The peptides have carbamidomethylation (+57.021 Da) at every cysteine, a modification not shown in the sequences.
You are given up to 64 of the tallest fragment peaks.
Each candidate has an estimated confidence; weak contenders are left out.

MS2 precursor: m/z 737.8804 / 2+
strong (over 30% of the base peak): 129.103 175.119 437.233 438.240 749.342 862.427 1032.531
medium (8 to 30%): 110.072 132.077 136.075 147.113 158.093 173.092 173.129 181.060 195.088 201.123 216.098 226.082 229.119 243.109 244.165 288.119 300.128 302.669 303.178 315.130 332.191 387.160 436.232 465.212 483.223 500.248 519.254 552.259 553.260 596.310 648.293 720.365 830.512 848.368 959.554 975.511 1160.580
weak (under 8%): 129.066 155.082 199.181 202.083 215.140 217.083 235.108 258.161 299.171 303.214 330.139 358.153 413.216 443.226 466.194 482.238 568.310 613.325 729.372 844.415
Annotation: [(175.119, "y1"), (303.178, "y3"), (519.254, "y5"), (648.293, "y6"), (749.342, "y7"), (862.427, "y8"), (975.511, "y9"), (1032.531, "y10"), (1160.580, "y11"), (201.123, "b2"), (443.226, "b4"), (500.248, "b5"), (613.325, "b6"), (158.093, "y1-NH3"), (844.415, "y8-H2O"), (482.238, "b5-H2O"), (483.223, "b5-NH3"), (596.310, "b6-NH3"), (173.129, "a2"), (729.372, "precursor-NH3++"), (129.066, "internal GA"), (202.083, "internal SN"), (215.140, "internal IT"), (217.083, "internal ES"), (243.109, "internal NQ"), (299.171, "internal QGL"), (300.128, "internal NQG"), (330.139, "internal SNQ"), (387.160, "internal SNQG"), (413.216, "internal NQGL")]
Candidate: LSNQGLITESEGAR
Certainty: secure
Mods: none
Calculated mass: 1473.7423 Da
Mass error: +2.7 ppm
Taxon: Brachypodium distachyon
Measured neutral mass: 1473.746 Da
Stretches of unproven order: L1-S2, S10-E11, G12-A13

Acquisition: The sample analysed here came from Brachypodium distachyon. The digesting enzyme was trypsin. Instrument and fragmentation method: Q Exactive HF, HCD.